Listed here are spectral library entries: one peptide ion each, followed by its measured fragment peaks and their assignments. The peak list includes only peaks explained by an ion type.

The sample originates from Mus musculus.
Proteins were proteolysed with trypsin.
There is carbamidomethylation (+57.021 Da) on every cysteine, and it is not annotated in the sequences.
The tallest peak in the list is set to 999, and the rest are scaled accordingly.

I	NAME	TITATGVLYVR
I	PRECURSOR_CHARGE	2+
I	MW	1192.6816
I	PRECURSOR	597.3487
idx	m/z	intensidad	asignación
1	136.076	161	imm(Y)
2	145.098	50	internal-TA-CO
3	159.078	22	internal-TG
4	173.093	67	internal-TA
5	175.120	86	y1
6	185.165	55	internal-VL-CO
7	187.145	999	a2
8	197.130	13	b2-H2O
9	213.161	21	internal-VL
10	215.139	258	b2
11	256.132	20	internal-TAT-H2O
12	274.142	23	internal-TAT
13	298.177	60	b3-H2O
14	316.187	67	b3
15	376.226	24	internal-VLY
16	437.256	48	y3
17	481.278	43	y9-H2O++
18	550.337	89	y4
19	706.426	166	y6
20	807.473	183	y7
21	878.508	148	y8
22	979.558	447	y9
Est. probability: 99%